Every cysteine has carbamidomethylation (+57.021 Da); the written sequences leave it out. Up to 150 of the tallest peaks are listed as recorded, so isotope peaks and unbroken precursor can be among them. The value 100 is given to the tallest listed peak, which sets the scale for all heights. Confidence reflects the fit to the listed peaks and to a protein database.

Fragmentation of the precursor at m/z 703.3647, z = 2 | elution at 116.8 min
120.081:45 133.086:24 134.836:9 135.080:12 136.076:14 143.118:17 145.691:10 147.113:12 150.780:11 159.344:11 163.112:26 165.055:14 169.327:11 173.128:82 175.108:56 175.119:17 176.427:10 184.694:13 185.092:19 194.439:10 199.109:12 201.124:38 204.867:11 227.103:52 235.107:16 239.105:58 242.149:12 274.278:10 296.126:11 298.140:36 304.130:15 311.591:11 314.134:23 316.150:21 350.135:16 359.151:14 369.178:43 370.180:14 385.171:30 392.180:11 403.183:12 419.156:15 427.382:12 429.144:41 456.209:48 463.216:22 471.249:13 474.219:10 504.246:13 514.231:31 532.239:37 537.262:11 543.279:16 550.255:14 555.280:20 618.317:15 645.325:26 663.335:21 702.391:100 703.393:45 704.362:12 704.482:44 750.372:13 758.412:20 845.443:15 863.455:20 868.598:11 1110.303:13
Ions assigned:
m/z 120.081: immonium F
m/z 173.128: a2
m/z 175.108: y2
m/z 201.124: b2
m/z 242.149: internal AAV
m/z 296.126: internal SPE-H2O
m/z 298.140: b3-H2O
m/z 314.134: internal SPE
m/z 316.150: b3
m/z 350.135: internal DSF
m/z 369.178: internal PEAA
m/z 370.180: internal PEAA isotope
m/z 385.171: b4-H2O
m/z 403.183: b4
m/z 463.216: internal LDSF
m/z 532.239: b5-H2O
m/z 543.279: y6
m/z 550.255: b5
m/z 645.325: b6-H2O
m/z 663.335: b6
m/z 758.412: b7-H2O
m/z 845.443: b8-H2O
m/z 863.455: b8
Proposed peptide: SLDSFLLSPEAAVG, almost certain, 99%
Modified residues: none; Formula: C63H100N14O22; Calculated mass: 1404.7137 Da; Explained intensity: 41%; Bond coverage: 7 of 13; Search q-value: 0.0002

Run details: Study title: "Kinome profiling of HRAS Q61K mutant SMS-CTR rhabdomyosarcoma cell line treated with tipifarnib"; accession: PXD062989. The specimen is from Homo sapiens. Sample details: strain: SMS-CTR; material: rhabdomyosarcoma cell line; genotype: HRAS Q61K mutant; extract: multiplexed kinase inhibitor bead enrichment. The peptides result from digestion with trypsin. Tandem mass spectra were obtained on Q Exactive HF by means of HCD fragmentation.